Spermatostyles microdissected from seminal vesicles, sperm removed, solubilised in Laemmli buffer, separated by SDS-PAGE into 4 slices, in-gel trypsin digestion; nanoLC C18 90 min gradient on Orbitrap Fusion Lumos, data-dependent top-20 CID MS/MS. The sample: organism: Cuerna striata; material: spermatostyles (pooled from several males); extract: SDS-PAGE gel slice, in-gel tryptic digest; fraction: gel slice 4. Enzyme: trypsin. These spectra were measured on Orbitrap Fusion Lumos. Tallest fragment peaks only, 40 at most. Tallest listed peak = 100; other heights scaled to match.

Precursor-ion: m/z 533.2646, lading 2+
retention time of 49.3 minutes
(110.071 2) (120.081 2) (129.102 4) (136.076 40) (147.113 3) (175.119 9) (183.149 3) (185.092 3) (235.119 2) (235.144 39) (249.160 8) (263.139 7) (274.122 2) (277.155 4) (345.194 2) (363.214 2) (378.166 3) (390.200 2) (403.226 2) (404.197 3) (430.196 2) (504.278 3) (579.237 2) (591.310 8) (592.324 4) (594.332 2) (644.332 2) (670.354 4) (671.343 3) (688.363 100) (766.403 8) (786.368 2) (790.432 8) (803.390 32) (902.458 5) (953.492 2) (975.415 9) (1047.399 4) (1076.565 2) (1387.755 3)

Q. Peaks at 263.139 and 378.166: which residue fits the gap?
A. The two peaks differ by 115.027; this matches aspartate (D), residue mass 115.027.

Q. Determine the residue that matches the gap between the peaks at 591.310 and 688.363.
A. Gap of 97.053 observed, consistent with residue mass 97.053 for proline (P).

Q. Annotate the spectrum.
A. 175.119 -> y(1) +R | 403.226 -> y(3) +IN[+0.9840] | 504.278 -> y(4) +T | 591.310 -> y(5) +S | 688.363 -> y(6) +P | 803.390 -> y(7) +D | 902.458 -> y(8) +V | 263.139 -> b(2) +YV | 378.166 -> b(3) +D | 670.354 -> y(6)-H2O | 671.343 -> y(6)-NH3 | 786.368 -> y(7)-NH3 | 235.144 -> a(2) | 185.092 -> internal PS | 136.076 -> Imm-Y

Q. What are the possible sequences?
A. YVDPSTIN[+0.9840]R, 0.98

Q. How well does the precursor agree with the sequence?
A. theoretical_mz=533.2642; error=+0.8 ppm.

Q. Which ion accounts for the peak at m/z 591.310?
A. The peak at m/z 591.310 belongs to y(5), i.e. the last 5 residues (STINR), charge 1+.